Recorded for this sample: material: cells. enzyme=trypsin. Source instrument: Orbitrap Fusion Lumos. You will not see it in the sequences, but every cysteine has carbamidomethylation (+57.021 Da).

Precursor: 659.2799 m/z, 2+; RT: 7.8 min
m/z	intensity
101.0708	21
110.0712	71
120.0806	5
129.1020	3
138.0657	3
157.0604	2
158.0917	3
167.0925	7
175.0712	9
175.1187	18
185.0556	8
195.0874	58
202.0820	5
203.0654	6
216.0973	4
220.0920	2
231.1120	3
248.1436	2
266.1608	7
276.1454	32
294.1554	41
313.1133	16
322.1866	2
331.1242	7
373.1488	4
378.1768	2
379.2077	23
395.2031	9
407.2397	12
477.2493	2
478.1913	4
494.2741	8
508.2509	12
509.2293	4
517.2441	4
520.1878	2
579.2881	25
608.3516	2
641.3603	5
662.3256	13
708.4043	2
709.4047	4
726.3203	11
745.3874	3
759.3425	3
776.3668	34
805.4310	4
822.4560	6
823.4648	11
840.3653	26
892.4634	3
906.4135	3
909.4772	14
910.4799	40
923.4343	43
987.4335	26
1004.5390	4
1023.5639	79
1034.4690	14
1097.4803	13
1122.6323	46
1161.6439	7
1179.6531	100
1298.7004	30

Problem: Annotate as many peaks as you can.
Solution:
  175.1187 y1
  322.1866 y2
  379.2077 y3
  508.2509 y4
  579.2881 y5
  726.3203 y6
  840.3653 y7
  987.4335 y8
  203.0654 b2
  331.1242 b3
  478.1913 b4
  158.0917 y1-NH3
  662.3256 y6-CH4SO
  776.3668 y7-CH4SO
  923.4343 y8-CH4SO
  1097.4803 y9-H2O
  185.0556 b2-H2O
  313.1133 b3-H2O
  175.0712 a2
  101.0708 immonium Q
  120.0806 immonium F

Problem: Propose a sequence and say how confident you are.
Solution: DSQFNM[Oxidation]AEGFR
Assignment confidence: high, 99%

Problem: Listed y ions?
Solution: y1, y2, y3, y4, y5, y6, y7 and y8.

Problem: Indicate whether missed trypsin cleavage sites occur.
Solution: No.

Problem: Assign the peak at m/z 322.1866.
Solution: Ion y2 is the peak at m/z 322.1866: the last 2 residues (FR), charge 1+.